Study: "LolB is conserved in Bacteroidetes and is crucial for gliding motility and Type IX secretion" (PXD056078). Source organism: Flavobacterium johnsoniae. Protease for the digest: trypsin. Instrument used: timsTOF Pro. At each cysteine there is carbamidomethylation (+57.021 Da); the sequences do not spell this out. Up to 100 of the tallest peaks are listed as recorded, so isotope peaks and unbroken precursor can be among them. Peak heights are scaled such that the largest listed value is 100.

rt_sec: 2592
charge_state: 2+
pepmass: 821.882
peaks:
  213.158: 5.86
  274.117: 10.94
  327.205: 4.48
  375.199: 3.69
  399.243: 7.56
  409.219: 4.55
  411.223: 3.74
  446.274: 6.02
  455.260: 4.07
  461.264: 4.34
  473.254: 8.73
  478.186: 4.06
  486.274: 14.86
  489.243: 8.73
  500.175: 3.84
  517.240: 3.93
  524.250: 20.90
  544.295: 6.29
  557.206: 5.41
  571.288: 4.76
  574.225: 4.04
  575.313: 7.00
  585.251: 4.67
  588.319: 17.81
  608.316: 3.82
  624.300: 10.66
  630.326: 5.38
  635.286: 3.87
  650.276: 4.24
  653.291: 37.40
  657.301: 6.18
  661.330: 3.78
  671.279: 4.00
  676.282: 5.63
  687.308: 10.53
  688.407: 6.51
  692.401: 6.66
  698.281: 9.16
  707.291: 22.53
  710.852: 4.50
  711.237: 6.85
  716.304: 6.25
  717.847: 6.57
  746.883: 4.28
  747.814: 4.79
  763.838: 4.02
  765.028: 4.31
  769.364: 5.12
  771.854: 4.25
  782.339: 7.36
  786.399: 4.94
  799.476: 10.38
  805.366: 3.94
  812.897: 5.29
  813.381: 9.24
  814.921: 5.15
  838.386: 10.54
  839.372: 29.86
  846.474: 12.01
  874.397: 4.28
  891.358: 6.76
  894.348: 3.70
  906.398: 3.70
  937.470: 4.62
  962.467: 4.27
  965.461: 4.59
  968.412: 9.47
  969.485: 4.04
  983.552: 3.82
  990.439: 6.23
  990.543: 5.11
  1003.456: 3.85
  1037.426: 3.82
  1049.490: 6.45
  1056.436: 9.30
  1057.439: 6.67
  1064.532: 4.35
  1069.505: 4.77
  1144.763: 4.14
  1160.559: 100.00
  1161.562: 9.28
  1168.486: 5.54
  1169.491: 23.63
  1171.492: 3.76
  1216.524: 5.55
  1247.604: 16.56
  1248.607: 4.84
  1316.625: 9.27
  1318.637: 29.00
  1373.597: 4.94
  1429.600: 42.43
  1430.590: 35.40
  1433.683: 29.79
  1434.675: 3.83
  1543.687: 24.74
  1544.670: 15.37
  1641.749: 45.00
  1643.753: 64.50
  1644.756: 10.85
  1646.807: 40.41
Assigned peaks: b2 = 213.158; b4 = 327.205; y3 = 409.219; y4 = 524.250; b6-17 = 571.288; y9^2 = 585.251; b6 = 588.319; y5-18 = 635.286; y10-17^2 = 650.276; y5 = 653.291; y12-17^2 = 707.291; y13-17^2 = 763.838; prec-17^2 = 813.381; y6 = 839.372; y7 = 968.412; y8-18 = 1037.426; y9 = 1169.491; b11-18 = 1216.524; y11 = 1373.597; y13 = 1543.687
Ranked matches:
#1 VLGGFNSEWQ[Deamidated]DFSR - confident
Modifications: deamidation on Q10
Elemental formula: C74H103N19O24
Calculated monoisotopic mass: 1641.7423 Da
Matched intensity: 23%
Cleavages seen: 11 of 13
Observed mass: 1641.749 Da